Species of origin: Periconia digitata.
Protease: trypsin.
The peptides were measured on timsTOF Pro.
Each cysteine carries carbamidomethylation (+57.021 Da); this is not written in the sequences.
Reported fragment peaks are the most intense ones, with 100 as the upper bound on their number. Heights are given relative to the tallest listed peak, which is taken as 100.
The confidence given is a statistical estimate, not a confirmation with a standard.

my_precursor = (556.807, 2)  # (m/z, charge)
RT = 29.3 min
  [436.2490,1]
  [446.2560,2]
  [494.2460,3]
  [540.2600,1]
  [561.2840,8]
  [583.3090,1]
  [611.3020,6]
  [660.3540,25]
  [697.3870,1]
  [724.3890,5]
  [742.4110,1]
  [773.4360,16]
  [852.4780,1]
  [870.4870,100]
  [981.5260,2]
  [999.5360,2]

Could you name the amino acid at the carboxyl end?
Lysine (K).

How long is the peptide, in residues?
The peptide has 10 residues.

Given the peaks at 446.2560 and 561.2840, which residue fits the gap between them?
They sit 115.0280 apart, and that matches aspartate (D) (residue mass 115.0269).

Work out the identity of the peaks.
446.2560 [y4]; 561.2840 [y5 +D]; 660.3540 [y6 +V]; 773.4360 [y7 +L]; 870.4870 [y8 +P]; 999.5360 [y9 +E]; 852.4780 [y8-H2O]; 981.5260 [y9-H2O]; 540.2600 [internal PLVDD]; 611.3020 [internal PLVDDA]

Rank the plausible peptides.
LEPLVDDALK (prob. 99%)

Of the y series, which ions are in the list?
y4, y5, y6, y7, y8 and y9.

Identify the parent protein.
Uncharacterized protein (PDIGIT_LOCUS11667, A0A9W4UPR1), residues 557 to 566.

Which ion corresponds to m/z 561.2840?
m/z 561.2840, ion y5, the last 5 residues (DDALK), charge 1+.